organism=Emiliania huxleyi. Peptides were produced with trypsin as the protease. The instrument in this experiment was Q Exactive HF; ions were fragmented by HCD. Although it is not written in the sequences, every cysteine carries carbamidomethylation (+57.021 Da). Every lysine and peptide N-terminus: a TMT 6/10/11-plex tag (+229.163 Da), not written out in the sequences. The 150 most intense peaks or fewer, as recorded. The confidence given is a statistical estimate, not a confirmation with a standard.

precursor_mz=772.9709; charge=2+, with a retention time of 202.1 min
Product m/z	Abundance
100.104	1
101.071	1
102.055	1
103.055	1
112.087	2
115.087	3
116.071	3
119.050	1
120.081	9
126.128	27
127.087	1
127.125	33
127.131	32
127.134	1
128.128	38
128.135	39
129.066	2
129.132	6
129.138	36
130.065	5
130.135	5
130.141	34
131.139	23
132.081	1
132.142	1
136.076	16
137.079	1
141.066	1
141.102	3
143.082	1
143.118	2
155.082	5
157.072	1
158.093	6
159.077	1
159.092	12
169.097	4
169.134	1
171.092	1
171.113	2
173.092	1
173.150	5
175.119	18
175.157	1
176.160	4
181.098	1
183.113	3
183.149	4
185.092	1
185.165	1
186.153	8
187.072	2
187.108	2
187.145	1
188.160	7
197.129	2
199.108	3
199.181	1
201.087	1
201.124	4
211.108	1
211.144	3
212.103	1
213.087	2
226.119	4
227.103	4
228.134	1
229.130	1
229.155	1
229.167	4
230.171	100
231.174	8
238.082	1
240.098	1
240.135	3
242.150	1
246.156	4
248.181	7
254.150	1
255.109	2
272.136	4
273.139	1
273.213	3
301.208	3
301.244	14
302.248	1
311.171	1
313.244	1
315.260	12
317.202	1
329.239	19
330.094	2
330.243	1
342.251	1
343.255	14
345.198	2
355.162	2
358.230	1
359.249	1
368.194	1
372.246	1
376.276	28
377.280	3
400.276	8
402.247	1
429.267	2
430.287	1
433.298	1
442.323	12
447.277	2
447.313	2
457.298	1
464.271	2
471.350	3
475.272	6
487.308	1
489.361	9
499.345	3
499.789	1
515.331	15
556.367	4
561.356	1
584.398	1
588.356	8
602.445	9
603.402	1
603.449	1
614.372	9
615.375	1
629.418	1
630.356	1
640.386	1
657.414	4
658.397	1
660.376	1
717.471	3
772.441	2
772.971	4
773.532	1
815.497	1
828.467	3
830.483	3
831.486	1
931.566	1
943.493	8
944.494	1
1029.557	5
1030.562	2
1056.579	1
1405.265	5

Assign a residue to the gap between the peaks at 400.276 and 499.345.
The step is 99.069; valine (V) has residue mass 99.068 and matches it.

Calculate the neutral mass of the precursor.
Neutral mass: 1543.927 Da; formula: (m/z − 1.00728) × 2.

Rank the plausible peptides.
IGVDVDDLLK 99%

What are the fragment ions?
- 126.128: tag reporter
- 127.125: tag reporter
- 127.131: tag reporter
- 127.134: tag reporter
- 128.128: tag reporter
- 128.135: tag reporter
- 129.132: tag reporter
- 129.138: tag reporter
- 130.135: tag reporter
- 130.141: tag reporter
- 131.139: tag reporter
- 132.142: tag reporter M+1
- 230.171: intact tag
- 231.174: intact tag M+1
- 315.260: a1
- 343.255: b1
- 359.249: y1-NH3
- 376.276: y1
- 377.280: y1 M+1
- 400.276: b2
- 471.350: a3
- 489.361: y2
- 499.345: b3
- 602.445: y3
- 603.449: y3 M+1
- 614.372: b4
- 615.375: b4 M+1
- 717.471: y4
- 772.971: parent 2+
- 828.467: b6
- 931.566: y6
- 943.493: b7
- 944.494: b7 M+1
- 1056.579: b8
Apparently also in the isolation window: VINTWADILNR (2+), giving y1 175.119, y3 402.247, b2 442.323, y4 515.331, b3 556.367, y5 630.356, b4 657.414, b7 1029.557